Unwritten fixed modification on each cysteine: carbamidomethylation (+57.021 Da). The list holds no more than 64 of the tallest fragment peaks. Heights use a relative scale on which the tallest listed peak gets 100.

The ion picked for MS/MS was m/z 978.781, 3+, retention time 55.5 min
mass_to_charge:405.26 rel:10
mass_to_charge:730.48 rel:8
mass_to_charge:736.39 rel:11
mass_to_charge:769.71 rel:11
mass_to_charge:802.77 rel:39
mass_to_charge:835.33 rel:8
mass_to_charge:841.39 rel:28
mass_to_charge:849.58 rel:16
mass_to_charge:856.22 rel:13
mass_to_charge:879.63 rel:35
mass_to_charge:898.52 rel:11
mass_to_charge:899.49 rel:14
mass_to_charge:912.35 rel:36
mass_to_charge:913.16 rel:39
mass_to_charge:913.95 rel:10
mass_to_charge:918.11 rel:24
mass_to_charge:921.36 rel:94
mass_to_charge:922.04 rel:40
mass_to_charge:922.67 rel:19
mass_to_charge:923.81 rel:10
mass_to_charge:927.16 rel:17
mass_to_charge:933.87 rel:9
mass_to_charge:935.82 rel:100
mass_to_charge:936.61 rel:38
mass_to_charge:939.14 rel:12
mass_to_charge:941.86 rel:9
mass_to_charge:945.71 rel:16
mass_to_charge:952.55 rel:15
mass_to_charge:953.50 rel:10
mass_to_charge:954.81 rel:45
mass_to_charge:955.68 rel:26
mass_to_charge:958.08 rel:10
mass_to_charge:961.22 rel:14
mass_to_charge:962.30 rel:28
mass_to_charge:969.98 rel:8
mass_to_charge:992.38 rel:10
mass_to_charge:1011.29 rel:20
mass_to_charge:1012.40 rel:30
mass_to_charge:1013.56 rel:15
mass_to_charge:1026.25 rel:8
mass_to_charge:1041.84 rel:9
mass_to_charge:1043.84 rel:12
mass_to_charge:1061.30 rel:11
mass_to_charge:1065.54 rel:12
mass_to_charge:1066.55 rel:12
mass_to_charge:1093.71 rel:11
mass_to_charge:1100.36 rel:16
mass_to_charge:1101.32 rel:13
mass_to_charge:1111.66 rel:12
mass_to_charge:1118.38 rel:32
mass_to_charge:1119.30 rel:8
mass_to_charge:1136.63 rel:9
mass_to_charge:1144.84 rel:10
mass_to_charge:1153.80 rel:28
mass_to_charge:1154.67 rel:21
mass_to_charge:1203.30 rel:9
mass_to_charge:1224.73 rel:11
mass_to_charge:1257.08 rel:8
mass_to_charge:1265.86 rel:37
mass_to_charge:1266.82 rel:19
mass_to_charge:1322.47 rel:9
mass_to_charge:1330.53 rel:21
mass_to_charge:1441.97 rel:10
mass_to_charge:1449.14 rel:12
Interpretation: LADDDVADVLPPEHGQLVYLSEDETR + a calcium ion in place of two protons (+37.947 Da) (site open) (confidence 90%)
Protein match: RESC1/2 CYTH-like domain-containing protein (Tb07.22O10.680, Q57XL7) | Protein positions: 364-389 | Protein's organism: Trypanosoma brucei | Measured neutral mass: 2933.321 Da
Ion assignments:
| m/z | ion |
|---|---|
| 935.82 | y16²⁺ |
| 802.77 | y21³⁺ |
| 1265.86 | b23²⁺ |
| 912.35 | b17²⁺ |
| 1118.38 | y19²⁺ |
| 1012.40 | y8 |
| 962.30 | b18²⁺ |
| 1153.80 | y20²⁺ |
| 1330.53 | b24²⁺ |
| 1100.36 | b20²⁺ |
| 849.58 | y7 |
| 952.55 | b9 |
| 1013.56 | y8+i |
| 856.22 | b16²⁺ |
| 1043.84 | b19²⁺ |
| 1065.54 | b10 |
| 1111.66 | y9 |
| 736.39 | y6 |
| 1224.73 | y10 |
| 953.50 | b9+i |
| 992.38 | y17²⁺ |
| 405.26 | y3 |
| 1041.84 | y18²⁺ |
| 1203.30 | y21²⁺ |
| 835.33 | b8-H2O |

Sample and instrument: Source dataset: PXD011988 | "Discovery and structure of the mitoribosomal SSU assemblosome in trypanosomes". Taxon: Trypanosoma brucei brucei TREU927. Conditions of this sample: strain: TREU927; material: affinity-purified mitoribosomal small subunit assembly intermediate. Cleavage enzyme: trypsin. The mass spectrometer was LTQ Orbitrap Elite. Low-resolution MS/MS; allow 0.5 m/z on fragment masses.